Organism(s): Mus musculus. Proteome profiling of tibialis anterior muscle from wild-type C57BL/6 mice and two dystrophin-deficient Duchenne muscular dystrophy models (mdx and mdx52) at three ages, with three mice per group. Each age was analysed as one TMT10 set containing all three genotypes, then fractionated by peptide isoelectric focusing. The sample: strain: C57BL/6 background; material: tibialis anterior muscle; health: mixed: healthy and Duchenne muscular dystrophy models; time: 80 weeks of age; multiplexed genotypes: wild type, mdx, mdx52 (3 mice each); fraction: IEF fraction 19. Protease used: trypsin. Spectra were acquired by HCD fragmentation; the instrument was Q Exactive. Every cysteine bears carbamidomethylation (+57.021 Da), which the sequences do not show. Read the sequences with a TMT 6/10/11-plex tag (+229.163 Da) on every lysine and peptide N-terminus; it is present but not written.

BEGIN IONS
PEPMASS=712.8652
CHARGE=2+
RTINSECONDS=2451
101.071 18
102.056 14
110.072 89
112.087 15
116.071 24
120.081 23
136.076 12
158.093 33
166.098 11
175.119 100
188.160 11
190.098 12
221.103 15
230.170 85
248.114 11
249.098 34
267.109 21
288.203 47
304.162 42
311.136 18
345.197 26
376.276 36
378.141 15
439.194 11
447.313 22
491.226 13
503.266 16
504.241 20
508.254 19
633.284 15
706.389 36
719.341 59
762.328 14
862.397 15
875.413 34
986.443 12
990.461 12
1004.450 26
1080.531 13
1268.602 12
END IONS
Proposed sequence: DSATDE[Methyl]QLFR (high, 90%)
Modified residues: methylation on E6
Calculated mass: 1423.7146 Da
Mass error: +0.9 ppm
Bonds covered: 6 of 9
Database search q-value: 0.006
Species: Mus musculus
Precursor neutral mass: 1423.716 Da
Order taken from the database: S2-A3, T4-D5, L8-F9
Ions assigned:
immonium Q 101.07
immonium R-NH3 112.09
immonium F 120.08
y1-NH3 158.09
y1 175.12
cleaved tag 230.17
b1 345.20
b3 503.27
y5 706.39
b5 719.34
b6 862.40
b7 990.46
y9 1080.53